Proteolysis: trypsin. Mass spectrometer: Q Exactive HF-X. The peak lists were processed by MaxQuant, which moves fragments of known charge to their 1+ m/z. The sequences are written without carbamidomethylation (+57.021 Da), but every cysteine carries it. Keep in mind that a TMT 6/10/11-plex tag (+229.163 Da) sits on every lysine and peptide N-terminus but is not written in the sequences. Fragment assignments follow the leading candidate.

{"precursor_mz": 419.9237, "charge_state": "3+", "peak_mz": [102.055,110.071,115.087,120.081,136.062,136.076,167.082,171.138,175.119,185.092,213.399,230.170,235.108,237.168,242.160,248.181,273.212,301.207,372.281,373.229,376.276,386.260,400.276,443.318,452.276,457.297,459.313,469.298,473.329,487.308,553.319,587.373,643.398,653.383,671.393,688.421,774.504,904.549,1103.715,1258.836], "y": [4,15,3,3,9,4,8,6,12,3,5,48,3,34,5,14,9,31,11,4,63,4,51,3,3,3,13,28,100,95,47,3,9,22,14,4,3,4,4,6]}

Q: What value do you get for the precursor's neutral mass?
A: M = (m/z − 1.00728) × 3 = 1256.749 Da.

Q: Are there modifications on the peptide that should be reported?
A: No, none.

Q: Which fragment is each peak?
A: 167.082 is int SP-18 | 185.092 is int SP | 230.170 is whole tag | 237.168 is y2^2 | 273.212 is a1 | 301.207 is b1 | 372.281 is a2 | 376.276 is y1 | 400.276 is b2 | 459.313 is a3 | 469.298 is b3-18 | 473.329 is y2 | 487.308 is b3 | 587.373 is y3 | 643.398 is a5 | 653.383 is b5-18 | 671.393 is b5

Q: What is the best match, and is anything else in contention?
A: AVSPSNPK
Confidence: 0.99

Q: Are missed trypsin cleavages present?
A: There are none.